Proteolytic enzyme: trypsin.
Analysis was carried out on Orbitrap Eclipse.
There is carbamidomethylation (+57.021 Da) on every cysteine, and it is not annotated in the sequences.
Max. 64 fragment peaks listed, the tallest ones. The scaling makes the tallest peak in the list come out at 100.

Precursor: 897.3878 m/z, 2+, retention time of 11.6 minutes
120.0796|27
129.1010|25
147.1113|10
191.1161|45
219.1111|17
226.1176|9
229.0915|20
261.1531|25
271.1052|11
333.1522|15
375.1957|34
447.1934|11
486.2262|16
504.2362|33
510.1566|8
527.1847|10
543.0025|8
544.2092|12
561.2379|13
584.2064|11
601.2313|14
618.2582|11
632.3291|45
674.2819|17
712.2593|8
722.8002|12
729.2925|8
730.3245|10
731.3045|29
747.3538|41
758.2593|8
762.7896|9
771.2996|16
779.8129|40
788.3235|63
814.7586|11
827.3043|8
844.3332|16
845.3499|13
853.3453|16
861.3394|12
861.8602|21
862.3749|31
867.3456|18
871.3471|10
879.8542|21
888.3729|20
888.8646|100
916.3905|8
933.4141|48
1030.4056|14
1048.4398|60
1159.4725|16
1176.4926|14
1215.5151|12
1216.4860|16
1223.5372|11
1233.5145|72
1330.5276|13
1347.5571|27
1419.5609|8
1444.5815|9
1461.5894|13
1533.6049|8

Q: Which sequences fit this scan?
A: AFNNNGQDADDKENNK (confidence 0.99)

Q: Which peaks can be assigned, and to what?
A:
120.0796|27 [imm(F)]
129.1010|25 [y_1-H2O]
147.1113|10 [y_1]
191.1161|45 [a_2]
219.1111|17 [b_2]
226.1176|9 [n/a]
229.0915|20 [internal-NN]
261.1531|25 [y_2]
271.1052|11 [n/a]
333.1522|15 [b_3]
375.1957|34 [y_3]
447.1934|11 [b_4]
486.2262|16 [y_4-H2O]
504.2362|33 [y_4]
510.1566|8 [n/a]
527.1847|10 [n/a]
543.0025|8 [n/a]
544.2092|12 [b_5-NH3]
561.2379|13 [b_5]
584.2064|11 [n/a]
601.2313|14 [b_6-NH3]
618.2582|11 [b_6]
632.3291|45 [y_5]
674.2819|17 [y_12 2+]
712.2593|8 [n/a]
722.8002|12 [y_13-NH3 2+]
729.2925|8 [b_7-NH3]
730.3245|10 [y_6-NH3]
731.3045|29 [y_13 2+]
747.3538|41 [y_6]
758.2593|8 [n/a]
762.7896|9 [n/a]
771.2996|16 [n/a]
779.8129|40 [y_14-NH3 2+]
788.3235|63 [y_14 2+]
814.7586|11 [n/a]
827.3043|8 [n/a]
844.3332|16 [n/a]
845.3499|13 [y_7-NH3]
853.3453|16 [y_15-NH3 2+]
861.3394|12 [b_8]
861.8602|21 [y_15 2+]
862.3749|31 [y_7]
867.3456|18 [n/a]
871.3471|10 [n/a]
879.8542|21 [n/a]
888.3729|20 [prec-H2O 2+]
888.8646|100 [prec-NH3 2+]
916.3905|8 [y_8-NH3]
933.4141|48 [y_8]
1030.4056|14 [n/a]
1048.4398|60 [y_9]
1159.4725|16 [y_10-NH3]
1176.4926|14 [y_10]
1215.5151|12 [y_11-H2O]
1216.4860|16 [y_11-NH3]
1223.5372|11 [n/a]
1233.5145|72 [y_11]
1330.5276|13 [y_12-NH3]
1347.5571|27 [y_12]
1419.5609|8 [b_13]
1444.5815|9 [y_13-NH3]
1461.5894|13 [y_13]
1533.6049|8 [b_14]

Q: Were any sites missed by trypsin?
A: Cleavage was missed after K12, for a total of 1.

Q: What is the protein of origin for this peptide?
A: Uncharacterized protein (KIW84_052904, A0A9D4WRB0, Pisum sativum), residues 156 to 171.